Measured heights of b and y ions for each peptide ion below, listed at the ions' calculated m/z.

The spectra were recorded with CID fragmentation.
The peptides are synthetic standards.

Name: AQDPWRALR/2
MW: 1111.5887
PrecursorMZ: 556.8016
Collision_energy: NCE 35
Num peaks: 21
175.119 2 y_1
200.103 1 b_2
258.174 1 y_4^2+
288.203 1 y_2
315.130 1 b_3
359.240 2 y_3
377.685 1 b_6^2+
399.740 100 y_6^2+
412.183 1 b_4
413.204 1 b_7^2+
457.254 2 y_7^2+
469.746 1 b_8^2+
515.341 1 y_4
521.283 1 y_8^2+
598.262 1 b_5
701.421 1 y_5
754.363 1 b_6
798.473 1 y_6
825.400 1 b_7
913.500 1 y_7
938.484 5 b_8

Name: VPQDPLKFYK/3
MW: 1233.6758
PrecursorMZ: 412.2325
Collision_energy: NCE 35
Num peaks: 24
147.113 3 y_1
197.128 4 b_2
229.126 1 y_3^2+
293.173 2 y_4^2+
310.176 2 y_2
325.187 3 b_3
349.715 1 y_5^2+
389.727 12 b_7^2+
398.242 94 y_6^2+
440.214 30 b_4
455.755 3 y_7^2+
457.245 3 y_3
463.261 1 b_8^2+
519.785 23 y_8^2+
537.267 2 b_5
544.792 15 b_9^2+
568.311 100 y_9^2+
585.340 2 y_4
650.351 2 b_6
698.424 1 y_5
778.446 1 b_7
795.476 2 y_6
910.503 1 y_7
925.514 1 b_8

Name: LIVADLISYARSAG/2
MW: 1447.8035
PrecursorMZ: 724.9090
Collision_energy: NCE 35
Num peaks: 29
227.175 4 b_2
234.108 2 y_3
326.244 5 b_3
356.175 1 y_7^2+
390.210 15 y_4
397.281 5 b_4
461.247 40 y_5
469.259 3 y_9^2+
512.308 13 b_5
562.291 3 y_11^2+
608.358 22 b_11^2+
611.825 24 y_12^2+
624.310 100 y_6
625.392 62 b_6
651.874 31 b_12^2+
668.367 10 y_13^2+
687.393 89 b_13^2+
711.342 59 y_7
738.476 21 b_7
824.426 23 y_8
825.508 69 b_8
937.510 6 y_9
988.571 21 b_9
1052.537 12 y_10
1059.609 16 b_10
1123.574 10 y_11
1215.710 15 b_11
1222.643 11 y_12
1302.742 3 b_12

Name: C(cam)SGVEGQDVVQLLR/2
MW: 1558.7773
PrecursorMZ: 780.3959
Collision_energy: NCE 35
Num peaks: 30
248.070 6 b_2
288.203 12 y_2
305.091 18 b_3
401.287 19 y_3
404.160 16 b_4
485.788 1 y_8^2+
514.298 1 y_9^2+
529.346 58 y_4
533.202 20 b_5
578.820 1 y_10^2+
590.224 3 b_6
628.354 48 y_11^2+
628.414 48 y_5
656.865 3 y_12^2+
700.381 6 y_13^2+
718.282 8 b_7
727.482 19 y_6
833.309 9 b_8
842.509 40 y_7
932.378 15 b_9
970.568 15 y_8
1027.589 100 y_9
1031.446 23 b_10
1156.632 89 y_10
1159.505 12 b_11
1255.700 9 y_11
1272.589 10 b_12
1312.722 14 y_12
1385.673 18 b_13
1399.754 1 y_13

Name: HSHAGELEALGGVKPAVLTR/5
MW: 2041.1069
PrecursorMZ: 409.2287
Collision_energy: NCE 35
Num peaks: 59
121.391 1 b_3^3+
145.070 1 b_4^3+
164.077 1 b_5^3+
175.119 2 y_1
195.129 4 y_3^2+
207.091 1 b_6^3+
217.101 1 b_4^2+
225.098 1 b_2
244.786 1 b_7^3+
262.173 1 y_7^3+
276.167 8 y_2
280.182 1 y_5^2+
287.800 2 b_8^3+
295.196 1 y_8^3+
310.133 2 b_6^2+
311.479 6 b_9^3+
314.203 2 y_9^3+
333.210 21 y_10^3+
349.174 25 b_10^3+
362.157 2 b_3
366.675 5 b_7^2+
368.181 12 b_11^3+
370.905 23 y_11^3+
389.251 16 y_3
394.584 5 y_12^3+
420.211 1 b_13^3+
431.196 11 b_8^2+
433.194 1 b_4
442.290 3 y_8^2+
462.909 2 b_14^3+
466.715 100 b_9^2+
470.801 14 y_9^2+
475.293 1 y_14^3+
488.319 1 y_4
495.260 2 b_15^3+
499.311 99 y_10^2+
518.307 1 y_15^3+
523.257 14 b_10^2+
537.314 1 y_16^3+
551.962 13 b_17^3+
555.853 7 y_11^2+
559.356 1 y_5
560.993 1 y_17^3+
589.656 1 b_18^3+
591.372 3 y_12^2+
606.679 1 y_18^3+
619.258 1 b_6
623.339 1 b_19^3+
629.812 3 b_13^2+
656.409 1 y_6
693.860 3 b_14^2+
712.435 1 y_14^2+
732.342 1 b_7
742.386 1 b_15^2+
777.905 1 b_16^2+
784.504 1 y_7
827.439 1 b_17^2+
932.422 1 b_9
934.505 1 b_19^2+

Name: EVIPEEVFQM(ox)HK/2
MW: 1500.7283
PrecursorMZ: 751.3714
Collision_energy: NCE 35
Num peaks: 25
229.118 3 b_2
284.172 1 y_2
342.202 3 b_3
403.205 1 y_6^2+
431.207 2 y_3
439.255 1 b_4
532.247 1 y_8^2+
559.266 2 y_4
568.298 1 b_5
580.774 100 y_9^2+
637.316 19 y_10^2+
678.319 2 b_11^2+
686.850 2 y_11^2+
697.340 2 b_6
706.334 7 y_5
796.409 2 b_7
805.403 3 y_6
934.445 3 y_7
943.477 1 b_8
1063.488 2 y_8
1071.536 1 b_9
1160.541 27 y_9
1218.571 1 b_10
1273.625 1 y_10
1355.630 1 b_11

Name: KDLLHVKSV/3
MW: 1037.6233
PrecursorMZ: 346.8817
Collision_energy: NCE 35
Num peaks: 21
118.086 1 y_1
167.110 1 y_3^2+
205.118 2 y_2
216.644 1 y_4^2+
235.652 1 b_4^2+
244.129 1 b_2
285.174 6 y_5^2+
304.182 6 b_5^2+
333.213 3 y_3
341.716 100 y_6^2+
353.716 1 b_6^2+
357.213 1 b_3
398.258 6 y_7^2+
417.763 4 b_7^2+
432.282 12 y_4
455.771 27 y_8^2+
470.297 29 b_4
569.341 2 y_5
607.356 1 b_5
682.425 1 y_6
706.425 1 b_6

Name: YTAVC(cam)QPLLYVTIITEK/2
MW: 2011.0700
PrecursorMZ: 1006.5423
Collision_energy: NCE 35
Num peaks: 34
336.155 1 b_3
377.203 3 y_3
435.224 5 b_4
490.287 7 y_4
540.321 1 y_9^2+
595.254 3 b_5
603.371 2 y_5
645.389 1 y_11^2+
704.419 9 y_6
709.419 1 y_12^2+
723.313 11 b_6
789.434 6 y_13^2+
803.487 9 y_7
820.366 1 b_7
838.968 3 y_14^2+
874.487 6 y_15^2+
925.011 1 y_16^2+
933.450 3 b_8
966.551 23 y_8
1046.534 7 b_9
1079.635 8 y_9
1192.719 4 y_10
1209.597 4 b_10
1289.771 100 y_11
1308.666 4 b_11
1409.713 1 b_12
1417.830 28 y_12
1522.797 3 b_13
1577.861 40 y_13
1635.881 2 b_14
1676.929 5 y_14
1736.929 1 b_15
1747.966 1 y_15
1865.972 1 b_16

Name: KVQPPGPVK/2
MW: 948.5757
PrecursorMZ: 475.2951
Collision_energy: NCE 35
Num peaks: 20
147.113 9 y_1
227.145 3 b_4^2+
228.171 13 b_2
246.181 3 y_2
249.158 4 y_5^2+
343.234 4 y_3
352.708 14 b_7^2+
356.229 30 b_3
361.713 1 y_7^2+
400.255 7 y_4
402.242 21 b_8^2+
411.248 5 y_8^2+
453.282 22 b_4
497.308 9 y_5
594.361 100 y_6
607.356 10 b_6
704.409 10 b_7
722.420 15 y_7
803.477 41 b_8
821.488 46 y_8

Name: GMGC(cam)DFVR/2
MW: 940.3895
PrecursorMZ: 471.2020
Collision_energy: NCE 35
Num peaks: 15
175.119 17 y_1
189.069 17 b_2
246.091 5 b_3
274.187 3 y_2
348.660 5 y_5^2+
377.171 26 y_6^2+
406.121 6 b_4
421.256 15 y_3
442.691 29 y_7^2+
521.148 7 b_5
536.283 18 y_4
668.217 4 b_6
696.313 8 y_5
753.335 100 y_6
767.285 10 b_7

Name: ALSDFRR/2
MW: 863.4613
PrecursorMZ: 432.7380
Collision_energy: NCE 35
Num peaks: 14
175.119 100 y_1
185.128 61 b_2
272.160 15 b_3
297.161 27 y_4^2+
331.220 15 y_2
340.677 100 y_5^2+
387.187 36 b_4
397.219 56 y_6^2+
478.288 98 y_3
534.256 6 b_5
593.315 15 y_4
680.347 46 y_5
690.357 76 b_6
793.432 2 y_6